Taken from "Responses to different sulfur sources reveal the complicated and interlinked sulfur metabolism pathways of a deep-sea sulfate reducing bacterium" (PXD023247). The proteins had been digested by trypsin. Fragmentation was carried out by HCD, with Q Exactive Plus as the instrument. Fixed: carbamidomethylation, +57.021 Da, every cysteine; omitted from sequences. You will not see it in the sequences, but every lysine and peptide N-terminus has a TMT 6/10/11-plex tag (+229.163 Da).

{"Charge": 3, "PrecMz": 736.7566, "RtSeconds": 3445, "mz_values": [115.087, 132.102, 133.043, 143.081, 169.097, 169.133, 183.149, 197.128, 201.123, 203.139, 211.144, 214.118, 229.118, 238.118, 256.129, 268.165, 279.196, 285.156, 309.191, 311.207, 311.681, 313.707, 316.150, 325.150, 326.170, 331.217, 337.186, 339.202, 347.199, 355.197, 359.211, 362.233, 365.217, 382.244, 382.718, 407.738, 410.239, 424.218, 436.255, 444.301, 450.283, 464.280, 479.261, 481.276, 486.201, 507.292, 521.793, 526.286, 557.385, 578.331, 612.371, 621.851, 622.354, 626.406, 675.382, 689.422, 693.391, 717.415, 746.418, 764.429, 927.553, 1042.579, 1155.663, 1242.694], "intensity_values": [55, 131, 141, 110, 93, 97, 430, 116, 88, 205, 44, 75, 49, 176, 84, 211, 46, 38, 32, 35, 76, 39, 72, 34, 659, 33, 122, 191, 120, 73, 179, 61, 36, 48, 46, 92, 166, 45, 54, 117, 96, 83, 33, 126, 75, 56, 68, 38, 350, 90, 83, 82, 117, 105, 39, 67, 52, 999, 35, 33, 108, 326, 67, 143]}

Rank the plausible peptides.
1. TILCPIDLSPASVPVAAAAL	99%

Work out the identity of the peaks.
- b4, 717.415
- internal PID, 326.170
- b3, 557.385
- b7, 1042.579
- internal PVA, 268.165
- y2, 203.139
- internal PVAA, 339.202
- internal SPA-H2O, 238.118
- internal PVAAA, 410.239
- b9, 1242.694
- Imm-C(cam), 133.043
- y1, 132.102
- internal PVAAAA, 481.276
- b2, 444.301
- b6, 927.553
- internal SPA, 256.129
- y7, 612.371
- internal AAA, 214.118
- internal CPID, 486.201
- internal PASV, 355.197
- internal DLS, 316.150
- a4, 689.422
- b8, 1155.663
- internal AAAA, 285.156
- internal PIDLS, 526.286
- b1, 331.217

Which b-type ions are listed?
b1, b2, b3, b4, b6, b7, b8 and b9.

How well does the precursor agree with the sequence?
The theoretical value, m/z 736.7552, yields a relative error of +1.9 ppm.